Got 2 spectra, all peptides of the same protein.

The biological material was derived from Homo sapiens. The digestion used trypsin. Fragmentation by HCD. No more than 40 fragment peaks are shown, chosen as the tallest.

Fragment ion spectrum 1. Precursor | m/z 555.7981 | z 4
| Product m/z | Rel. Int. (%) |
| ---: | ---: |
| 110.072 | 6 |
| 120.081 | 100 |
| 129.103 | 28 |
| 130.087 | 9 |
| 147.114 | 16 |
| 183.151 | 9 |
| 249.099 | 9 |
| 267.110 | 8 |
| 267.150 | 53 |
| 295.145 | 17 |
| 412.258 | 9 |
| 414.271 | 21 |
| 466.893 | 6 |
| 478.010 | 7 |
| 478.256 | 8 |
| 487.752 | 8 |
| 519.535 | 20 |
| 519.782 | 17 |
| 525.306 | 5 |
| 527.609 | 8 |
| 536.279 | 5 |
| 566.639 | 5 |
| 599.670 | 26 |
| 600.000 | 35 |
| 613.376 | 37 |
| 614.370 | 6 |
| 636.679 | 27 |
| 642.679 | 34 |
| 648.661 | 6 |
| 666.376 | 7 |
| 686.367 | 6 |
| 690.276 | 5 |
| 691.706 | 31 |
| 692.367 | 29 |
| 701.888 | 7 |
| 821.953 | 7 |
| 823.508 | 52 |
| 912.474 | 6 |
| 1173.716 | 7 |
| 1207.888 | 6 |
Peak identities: 147.114 (y1 +K), 414.271 (y4 +GPL), 613.376 (y6 +AQ), 823.508 (y8 +PL), 412.258 (y8++), 666.376 (y12++), 701.888 (y13++ +A), 599.670 (y16+++ +HEK), 642.679 (y17+++ +E), 691.706 (y18+++ +F), 295.145 (b2 +FF), 129.103 (y1-H2O), 130.087 (y1-NH3), 525.306 (y5-NH3), 821.953 (y15-NH3++), 267.150 (a2), 249.099 (int(EH-H2O)), 267.110 (int(EH)), 110.072 (immonium H), 120.081 (immonium F), 600.000 (y16+++ M+1)
First choice: FFEHEKAHENKPLAQGPLK
Confidence: very strong, 99%

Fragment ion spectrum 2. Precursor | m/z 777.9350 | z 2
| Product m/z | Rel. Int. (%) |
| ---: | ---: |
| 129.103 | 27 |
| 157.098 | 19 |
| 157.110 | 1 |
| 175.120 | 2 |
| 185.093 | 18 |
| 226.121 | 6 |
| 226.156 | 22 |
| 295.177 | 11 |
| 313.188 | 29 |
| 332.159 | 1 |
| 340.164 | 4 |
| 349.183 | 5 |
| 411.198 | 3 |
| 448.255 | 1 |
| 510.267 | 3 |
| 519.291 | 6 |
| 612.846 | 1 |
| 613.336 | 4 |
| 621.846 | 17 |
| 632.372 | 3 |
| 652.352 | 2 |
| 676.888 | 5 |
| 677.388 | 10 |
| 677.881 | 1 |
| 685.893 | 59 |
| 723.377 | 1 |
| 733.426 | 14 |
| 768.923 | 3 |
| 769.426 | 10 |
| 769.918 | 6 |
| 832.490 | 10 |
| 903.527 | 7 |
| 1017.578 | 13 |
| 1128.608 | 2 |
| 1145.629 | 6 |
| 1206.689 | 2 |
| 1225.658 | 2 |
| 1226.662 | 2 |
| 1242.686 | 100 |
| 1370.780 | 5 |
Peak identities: 175.120 (y1 +R), 349.183 (y3 +SS), 448.255 (y4 +V), 519.291 (y5 +A), 632.372 (y6 +I), 733.426 (y7 +T), 832.490 (y8 +V), 903.527 (y9 +A), 1017.578 (y10 +N), 1145.629 (y11 +Q), 1242.686 (y12 +P), 621.846 (y12++), 1370.780 (y13 +K), 685.893 (y13++), 185.093 (b2 +SP), 313.188 (b3 +K), 652.352 (b6 +PQN), 723.377 (b7 +A), 1206.689 (b12), 157.110 (y1-H2O), 332.159 (y3-NH3), 1128.608 (y11-NH3), 1225.658 (y12-NH3), 612.846 (y12-H2O++), 613.336 (y12-NH3++), 676.888 (y13-H2O++), 677.388 (y13-NH3++), 295.177 (b3-H2O), 157.098 (a2), 768.923 (p-H2O++), 769.426 (p-NH3++), 226.121 (int(PQ)), 226.156 (int(PK)), 340.164 (int(PQN)), 411.198 (int(PQNA)), 510.267 (int(PQNAV)), 1226.662 (y12-NH3 M+1)
First choice: SPKPQNAVTIAVSSR
Confidence: very strong, 99%

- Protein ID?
  Cytosolic 5'-nucleotidase 1A (NT5C1A, Q9BXI3).

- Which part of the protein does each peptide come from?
  SPKPQNAVTIAVSSR (45-59), FFEHEKAHENKPLAQGPLK (233-251).

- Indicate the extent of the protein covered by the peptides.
  covered=34; length=368 residues; coverage=9%